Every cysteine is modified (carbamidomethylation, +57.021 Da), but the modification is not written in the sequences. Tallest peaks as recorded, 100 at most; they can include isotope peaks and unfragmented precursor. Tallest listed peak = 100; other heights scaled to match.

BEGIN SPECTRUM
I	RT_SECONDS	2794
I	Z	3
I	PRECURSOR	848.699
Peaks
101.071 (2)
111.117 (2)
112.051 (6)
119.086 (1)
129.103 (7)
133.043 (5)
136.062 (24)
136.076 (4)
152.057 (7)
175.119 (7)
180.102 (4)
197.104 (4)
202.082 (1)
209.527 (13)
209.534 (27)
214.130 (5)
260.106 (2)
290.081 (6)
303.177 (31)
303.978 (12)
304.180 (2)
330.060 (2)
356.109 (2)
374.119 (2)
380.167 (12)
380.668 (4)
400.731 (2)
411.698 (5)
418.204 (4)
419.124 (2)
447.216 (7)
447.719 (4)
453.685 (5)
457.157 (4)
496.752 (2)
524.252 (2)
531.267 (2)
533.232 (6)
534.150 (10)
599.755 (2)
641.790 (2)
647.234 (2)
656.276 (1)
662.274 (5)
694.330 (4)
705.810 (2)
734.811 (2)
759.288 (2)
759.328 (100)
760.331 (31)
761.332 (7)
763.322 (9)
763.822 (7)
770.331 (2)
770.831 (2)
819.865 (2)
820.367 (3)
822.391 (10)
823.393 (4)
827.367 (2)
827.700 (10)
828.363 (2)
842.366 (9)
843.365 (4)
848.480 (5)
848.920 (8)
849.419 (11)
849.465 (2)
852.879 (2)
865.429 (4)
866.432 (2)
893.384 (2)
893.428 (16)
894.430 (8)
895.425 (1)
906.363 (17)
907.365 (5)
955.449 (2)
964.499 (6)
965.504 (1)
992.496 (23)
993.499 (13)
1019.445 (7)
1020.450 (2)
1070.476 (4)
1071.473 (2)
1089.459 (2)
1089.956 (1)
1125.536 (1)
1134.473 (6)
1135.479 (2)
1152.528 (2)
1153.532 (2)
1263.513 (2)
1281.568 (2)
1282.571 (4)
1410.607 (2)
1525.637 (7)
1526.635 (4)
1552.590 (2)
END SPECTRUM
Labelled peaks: 175.119 [y1], 303.177 [y2], 418.204 [y3], 533.232 [y4], 662.274 [y5], 759.328 [y6], 380.167 [y6++], 906.363 [y7], 453.685 [y7++], 1019.445 [y8], 1134.473 [y9], 1263.513 [y10], 1552.590 [y12], 214.130 [b2], 531.267 [b5], 694.330 [b6], 822.391 [b7], 411.698 [b7++], 893.428 [b8], 447.216 [b8++], 992.496 [b9], 496.752 [b9++], 1152.528 [b10], 1281.568 [b11], 1410.607 [b12], 705.810 [b12++], 1525.637 [b13], 763.322 [b13++], 819.865 [b14++], 893.384 [b15++], 842.366 [y7-CH4SO], 955.449 [y8-CH4SO], 1070.476 [y9-CH4SO], 197.104 [b2-NH3], 865.429 [a8], 964.499 [a9], 827.367 [precursor-CH4SO+++], 260.106 [int VC], 290.081 [int CE], 356.109 [int EED-H2O], 374.119 [int EED], 419.124 [int CEE], 457.157 [int PEDD], 534.150 [int CEED], 101.071 [immonium Q], 133.043 [immonium C(cam)], 136.076 [immonium Y], 304.180 [y2 iso1], 380.668 [y6++ iso1], 447.719 [b8++ iso1], 760.331 [y6 iso1], 761.332 [y6 iso2], 763.822 [b13++ iso1], 820.367 [b14++ iso1], 823.393 [b7 iso1], 843.365 [y7-CH4SO iso1], 866.432 [a8 iso1], 894.430 [b8 iso1], 907.365 [y7 iso1], 965.504 [a9 iso1], 993.499 [b9 iso1], 1020.450 [y8 iso1], 1071.473 [y9-CH4SO iso1], 1135.479 [y9 iso1], 1153.532 [b10 iso1], 1526.635 [b13 iso1]
Candidate: GRPYGYQAVCEEDLM[+15.9949]PEDDQR (confident, 99%)
Modified residues: oxidation on M15; Elemental formula: C105H158N30O40S2; Share of listed intensity explained: 73%; Protein match: Putative RNA-binding protein 15B (Rbm15b, Q6PHZ5); Species: Mus musculus; Observed mass: 2543.075 Da; Order taken from the database: G1-R2, P3-G5

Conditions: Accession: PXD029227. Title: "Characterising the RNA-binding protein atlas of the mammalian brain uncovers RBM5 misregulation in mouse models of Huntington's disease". Origin (species): Mus musculus. Conditions of this sample: material: brain hemisphere dissociated cells; genotype: wild type (R6/2 littermate); treatment: UV cross-linked (254 nm); extract: oligo(dT) pull-down of RNA-bound peptides; method: Q Exactive HF, C18 nanoLC, DDA. Enzyme used for proteolysis: trypsin. The technique used to fragment the peptides was HCD.